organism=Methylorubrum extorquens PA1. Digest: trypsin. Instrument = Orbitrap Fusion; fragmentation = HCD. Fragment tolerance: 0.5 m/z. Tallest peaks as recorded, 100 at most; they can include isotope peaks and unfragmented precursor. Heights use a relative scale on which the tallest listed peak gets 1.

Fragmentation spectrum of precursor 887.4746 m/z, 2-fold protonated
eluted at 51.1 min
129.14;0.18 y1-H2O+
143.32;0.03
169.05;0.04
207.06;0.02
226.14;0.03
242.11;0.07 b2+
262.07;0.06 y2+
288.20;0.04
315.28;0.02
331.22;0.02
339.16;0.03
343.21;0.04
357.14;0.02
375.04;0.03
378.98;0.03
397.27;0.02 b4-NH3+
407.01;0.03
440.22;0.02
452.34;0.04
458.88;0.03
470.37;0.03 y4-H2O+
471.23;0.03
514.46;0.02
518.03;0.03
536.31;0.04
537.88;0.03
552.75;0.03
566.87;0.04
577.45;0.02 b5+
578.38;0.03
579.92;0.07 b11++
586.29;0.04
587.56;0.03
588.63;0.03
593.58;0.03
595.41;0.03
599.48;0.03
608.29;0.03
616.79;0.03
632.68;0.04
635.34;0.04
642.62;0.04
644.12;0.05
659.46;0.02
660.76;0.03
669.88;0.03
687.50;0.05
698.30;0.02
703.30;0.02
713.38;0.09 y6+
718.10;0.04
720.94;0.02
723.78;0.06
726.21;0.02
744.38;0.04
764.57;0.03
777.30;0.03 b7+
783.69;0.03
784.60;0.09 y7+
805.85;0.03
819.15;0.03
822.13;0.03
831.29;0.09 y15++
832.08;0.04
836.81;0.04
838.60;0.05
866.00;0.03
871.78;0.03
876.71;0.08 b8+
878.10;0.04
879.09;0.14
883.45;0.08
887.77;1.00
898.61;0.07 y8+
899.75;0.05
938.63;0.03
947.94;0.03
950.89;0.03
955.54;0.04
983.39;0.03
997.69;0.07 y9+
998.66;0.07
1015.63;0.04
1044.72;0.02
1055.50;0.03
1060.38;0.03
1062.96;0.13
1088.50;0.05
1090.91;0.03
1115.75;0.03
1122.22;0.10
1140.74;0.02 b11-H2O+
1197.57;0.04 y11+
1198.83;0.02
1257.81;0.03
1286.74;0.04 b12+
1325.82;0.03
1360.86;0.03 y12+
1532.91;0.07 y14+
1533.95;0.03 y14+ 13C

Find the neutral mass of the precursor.
First m/z − 1.00728, then × 2: 1772.935 Da.

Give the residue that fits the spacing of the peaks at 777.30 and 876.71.
It works out to 99.41, which fits valine (V) (residue mass 99.07).

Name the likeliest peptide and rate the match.
LKGDYAEVNAPQILDK (0.99)

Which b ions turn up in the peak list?
b2, b5, b7, b8, b11 and b12.

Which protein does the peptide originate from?
Threonine--tRNA ligase (thrS, A0A2N9AS65), residues 285 to 300.